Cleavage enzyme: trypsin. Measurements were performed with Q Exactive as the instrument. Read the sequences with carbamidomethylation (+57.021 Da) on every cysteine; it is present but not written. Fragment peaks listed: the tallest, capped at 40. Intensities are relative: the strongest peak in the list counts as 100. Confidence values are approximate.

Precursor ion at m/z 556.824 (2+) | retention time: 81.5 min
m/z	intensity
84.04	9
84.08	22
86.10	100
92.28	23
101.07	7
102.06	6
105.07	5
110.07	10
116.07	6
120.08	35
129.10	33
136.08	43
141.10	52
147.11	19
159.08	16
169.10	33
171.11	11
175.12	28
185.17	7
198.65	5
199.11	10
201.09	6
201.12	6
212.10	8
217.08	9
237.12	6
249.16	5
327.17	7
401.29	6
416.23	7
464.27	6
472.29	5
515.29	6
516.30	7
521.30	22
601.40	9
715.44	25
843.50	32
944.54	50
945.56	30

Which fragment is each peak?
y1 +R 175.12, y3 +LL 401.29, y5 +TV 601.40, y6 +N 715.44, y8 +GA 843.50, y9 +T 944.54, y10++ +P 521.30, b2 +AP 169.10, b4 +TG 327.17, y9-NH3++ 464.27, a2 141.10, int TG 159.08, int PT-CO 171.11, int PT 199.11, int TV 201.12, L/I immonium 86.10

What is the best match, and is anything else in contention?
APTGANTVLLR - firm, 99%

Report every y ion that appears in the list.
y1, y3, y5, y6, y8, y9 and y10.